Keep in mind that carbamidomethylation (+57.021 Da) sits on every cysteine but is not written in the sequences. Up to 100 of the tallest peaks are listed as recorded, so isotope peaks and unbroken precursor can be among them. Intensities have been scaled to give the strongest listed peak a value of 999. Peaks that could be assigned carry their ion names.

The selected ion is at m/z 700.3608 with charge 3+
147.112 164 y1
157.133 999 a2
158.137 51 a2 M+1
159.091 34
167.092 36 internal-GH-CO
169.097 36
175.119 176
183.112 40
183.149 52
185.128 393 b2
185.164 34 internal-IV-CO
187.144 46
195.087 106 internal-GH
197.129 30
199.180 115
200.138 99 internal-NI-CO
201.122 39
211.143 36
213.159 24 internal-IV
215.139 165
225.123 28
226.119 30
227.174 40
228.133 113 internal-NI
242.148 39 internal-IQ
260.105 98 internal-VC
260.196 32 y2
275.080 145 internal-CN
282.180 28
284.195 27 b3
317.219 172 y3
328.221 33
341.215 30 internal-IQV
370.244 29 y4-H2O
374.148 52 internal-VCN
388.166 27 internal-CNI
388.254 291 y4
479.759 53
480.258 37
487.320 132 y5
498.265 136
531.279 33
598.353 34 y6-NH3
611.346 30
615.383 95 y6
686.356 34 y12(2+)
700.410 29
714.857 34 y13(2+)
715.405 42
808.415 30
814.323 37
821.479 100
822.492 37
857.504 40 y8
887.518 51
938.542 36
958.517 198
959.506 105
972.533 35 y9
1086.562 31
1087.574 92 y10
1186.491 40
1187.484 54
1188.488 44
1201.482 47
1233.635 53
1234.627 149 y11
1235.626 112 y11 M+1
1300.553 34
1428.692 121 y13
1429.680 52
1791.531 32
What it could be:
* AIVCNIGHFDN(+0.98)EIQVAGLK: 0.98
Modifications: deamidation on N11 | Elemental formula: C92H147N25O29S | Theoretical neutral mass: 2098.0517 Da | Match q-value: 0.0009 | Neutral mass: 2098.061 Da

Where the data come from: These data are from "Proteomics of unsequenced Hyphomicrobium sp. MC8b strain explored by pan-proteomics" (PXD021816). The sample comes from Hyphomicrobium sp. MC8b. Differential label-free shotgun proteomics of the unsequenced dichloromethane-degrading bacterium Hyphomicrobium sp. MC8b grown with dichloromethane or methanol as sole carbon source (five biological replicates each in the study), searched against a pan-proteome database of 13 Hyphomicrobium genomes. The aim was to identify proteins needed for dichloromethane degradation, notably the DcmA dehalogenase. Experimental condition: strain: MC8b; material: cells; medium: mineral minimal medium; time: exponential phase; genome: PRJEB40967. Cleavage enzyme: trypsin. Mass spectrometer used: Q Exactive HF.